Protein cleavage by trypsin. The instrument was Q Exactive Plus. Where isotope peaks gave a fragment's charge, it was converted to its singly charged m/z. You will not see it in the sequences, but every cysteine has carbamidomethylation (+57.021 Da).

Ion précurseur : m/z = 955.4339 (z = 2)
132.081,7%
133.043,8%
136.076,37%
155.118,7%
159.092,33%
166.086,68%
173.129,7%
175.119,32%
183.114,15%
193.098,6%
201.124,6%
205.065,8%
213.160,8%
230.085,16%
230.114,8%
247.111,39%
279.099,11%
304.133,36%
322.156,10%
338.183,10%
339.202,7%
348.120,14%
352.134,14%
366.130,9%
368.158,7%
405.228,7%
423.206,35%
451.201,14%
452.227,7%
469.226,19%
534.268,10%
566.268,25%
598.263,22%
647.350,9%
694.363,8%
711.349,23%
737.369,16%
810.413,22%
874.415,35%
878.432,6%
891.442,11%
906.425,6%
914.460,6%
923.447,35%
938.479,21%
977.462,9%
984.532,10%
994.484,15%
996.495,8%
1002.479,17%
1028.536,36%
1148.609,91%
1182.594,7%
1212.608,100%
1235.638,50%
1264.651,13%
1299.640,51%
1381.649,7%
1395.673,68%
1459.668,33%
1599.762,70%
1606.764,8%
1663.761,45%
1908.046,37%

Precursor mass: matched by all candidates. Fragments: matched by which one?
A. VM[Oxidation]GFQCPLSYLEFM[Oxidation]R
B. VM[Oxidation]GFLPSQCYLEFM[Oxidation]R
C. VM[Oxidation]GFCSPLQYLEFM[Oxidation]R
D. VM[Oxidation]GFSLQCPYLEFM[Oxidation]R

Candidate C, VM[Oxidation]GFCSPLQYLEFM[Oxidation]R.

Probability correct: 99%
Peaks accounted for: y1 at 175.119, y2 at 322.156, y3 at 469.226, y4 at 598.263, y5 at 711.349, y6 at 874.415, y7 at 1002.479, y9 at 1212.608, y10 at 1299.640, y11 at 1459.668, y13 at 1663.761, b2 at 247.111, b3 at 304.133, b4 at 451.201, y3-CH4SO at 405.228, y4-CH4SO at 534.268, y5-CH4SO at 647.350, y6-CH4SO at 810.413, y7-CH4SO at 938.479, y9-CH4SO at 1148.609, y10-CH4SO at 1235.638, y11-CH4SO at 1395.673, y13-CH4SO at 1599.762, b2-CH4SO at 183.114, a4 at 423.206, PLQ internal at 339.202, M[Oxidation]GF internal at 352.134, imm C(cam) at 133.043, imm Y at 136.076